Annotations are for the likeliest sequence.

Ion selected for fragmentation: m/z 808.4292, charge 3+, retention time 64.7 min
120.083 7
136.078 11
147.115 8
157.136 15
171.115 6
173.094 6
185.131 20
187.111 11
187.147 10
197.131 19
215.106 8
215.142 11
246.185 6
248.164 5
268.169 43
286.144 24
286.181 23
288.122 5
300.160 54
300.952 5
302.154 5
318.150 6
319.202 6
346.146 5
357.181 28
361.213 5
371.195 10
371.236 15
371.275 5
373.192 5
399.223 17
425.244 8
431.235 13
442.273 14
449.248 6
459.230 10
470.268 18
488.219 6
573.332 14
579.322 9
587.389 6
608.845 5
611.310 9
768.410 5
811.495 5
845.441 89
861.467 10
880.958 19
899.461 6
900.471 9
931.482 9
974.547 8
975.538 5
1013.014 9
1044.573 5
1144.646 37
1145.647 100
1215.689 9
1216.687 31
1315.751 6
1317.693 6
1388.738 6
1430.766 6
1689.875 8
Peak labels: 147.12 (y1), 248.16 (y2), 319.20 (y3), 611.31 (y5), 861.47 (y7), 431.24 (y7++), 974.55 (y8), 1317.69 (y11), 1388.74 (y12), 768.41 (y13++), 1689.88 (y15), 845.44 (y15++), 880.96 (y16++), 931.48 (y17++), 1013.01 (y18++), 215.14 (b2), 286.18 (b3), 197.13 (b2-H2O), 268.17 (b3-H2O), 187.15 (a2), 302.15 (int PGF), 373.19 (int APGF), 449.25 (int TALY), 488.22 (int PGFAD), 120.08 (F immonium), 136.08 (Y immonium)
Proposed peptide: LTALYTAPGFADEVIHIYEATK, 0.90
Calculated mass: 2422.2420 Da | Mass error: +9.8 ppm | Matched intensity: 39% | Bond coverage: 15 of 21 | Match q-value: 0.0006 | Source protein: NUDIX hydrolase (CNY62_09705, A0A1D2LV74) | Taxon: Brochothrix thermosphacta | Measured neutral mass: 2422.266 Da
Likely co-fragmented peptide: LADVAPTMLDLLDVK (2+, m/z 807.46): 185.13 (b2), 246.19 (y2), 300.16 (b3), 361.21 (y3), 470.27 (b5), 587.39 (y5), 1144.65 (y10), 1215.69 (y11)

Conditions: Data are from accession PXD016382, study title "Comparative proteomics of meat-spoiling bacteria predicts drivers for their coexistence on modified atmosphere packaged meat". The sample: material: bacterial cells; medium: meat simulation medium; time: exponential growth phase. Digestion of the proteins employed trypsin. The instrument in this experiment was Q Exactive HF-X; ions were fragmented by HCD.